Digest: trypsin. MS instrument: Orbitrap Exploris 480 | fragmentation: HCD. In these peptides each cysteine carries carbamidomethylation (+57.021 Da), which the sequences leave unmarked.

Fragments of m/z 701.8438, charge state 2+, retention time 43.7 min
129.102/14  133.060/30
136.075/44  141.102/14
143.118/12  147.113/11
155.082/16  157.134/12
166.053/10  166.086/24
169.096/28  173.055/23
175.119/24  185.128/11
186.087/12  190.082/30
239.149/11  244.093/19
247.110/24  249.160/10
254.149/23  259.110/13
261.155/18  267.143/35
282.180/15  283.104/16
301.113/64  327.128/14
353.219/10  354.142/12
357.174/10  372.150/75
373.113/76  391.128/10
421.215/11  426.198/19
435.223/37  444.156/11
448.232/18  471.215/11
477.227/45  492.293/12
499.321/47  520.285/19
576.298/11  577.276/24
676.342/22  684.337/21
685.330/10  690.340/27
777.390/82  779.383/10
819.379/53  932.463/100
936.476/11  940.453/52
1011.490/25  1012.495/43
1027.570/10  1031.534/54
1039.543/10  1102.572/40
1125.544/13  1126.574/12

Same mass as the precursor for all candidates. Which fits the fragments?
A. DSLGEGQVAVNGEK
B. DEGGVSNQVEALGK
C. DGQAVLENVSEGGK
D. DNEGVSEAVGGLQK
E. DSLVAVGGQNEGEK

Best fit: C
Matches among the b and y ions: 1 for A, 1 for B, 13 for C, 1 for D and 1 for E.

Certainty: confident
Annotated peaks:
mz,ion
932.46,y_9
372.15,b_4
301.11,b_3
1031.53,y_10
819.38,y_8
477.23,y_5
1102.57,y_11
690.34,y_7
173.06,b_2
261.16,y_3
283.10,b_3-H2O
129.10,y_1-H2O
354.14,b_4-H2O
576.30,y_6
147.11,y_1
471.22,b_5
357.17,int LEN
Looks chimeric with: ENM[Oxidation]AYTVECLR [z=2] - y_1 175.12, b_2 244.09, b_3 391.13, y_3 448.23, y_4 577.28, y_5 676.34, y_6 777.39, y_7 940.45, y_8 1011.49